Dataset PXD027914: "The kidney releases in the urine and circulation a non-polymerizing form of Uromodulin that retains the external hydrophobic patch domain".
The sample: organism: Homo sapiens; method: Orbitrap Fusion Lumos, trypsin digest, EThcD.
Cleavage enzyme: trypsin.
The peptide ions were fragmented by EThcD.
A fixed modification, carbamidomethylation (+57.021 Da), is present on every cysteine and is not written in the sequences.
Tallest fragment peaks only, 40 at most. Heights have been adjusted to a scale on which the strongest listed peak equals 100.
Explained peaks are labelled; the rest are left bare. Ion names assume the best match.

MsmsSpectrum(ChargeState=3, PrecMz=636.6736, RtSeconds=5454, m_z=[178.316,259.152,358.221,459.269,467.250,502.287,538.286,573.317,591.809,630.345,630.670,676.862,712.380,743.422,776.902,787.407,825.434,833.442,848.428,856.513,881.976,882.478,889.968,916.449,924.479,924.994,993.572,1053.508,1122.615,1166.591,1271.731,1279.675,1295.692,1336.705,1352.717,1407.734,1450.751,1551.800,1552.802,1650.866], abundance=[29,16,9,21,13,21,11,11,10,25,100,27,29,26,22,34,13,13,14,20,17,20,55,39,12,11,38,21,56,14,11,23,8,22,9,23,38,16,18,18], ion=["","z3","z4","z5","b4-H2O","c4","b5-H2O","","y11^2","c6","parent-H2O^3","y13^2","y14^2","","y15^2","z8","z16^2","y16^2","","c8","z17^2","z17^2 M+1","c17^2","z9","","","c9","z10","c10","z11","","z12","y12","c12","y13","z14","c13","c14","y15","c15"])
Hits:
1) ELLEAGLLHEDVNTVAGK (0.99)
Modifications: none
Monoisotopic mass: 1907.0000 Da
Error: -0.5 ppm
Bond coverage: 15 of 17
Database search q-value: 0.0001
Measured neutral mass: 1906.999 Da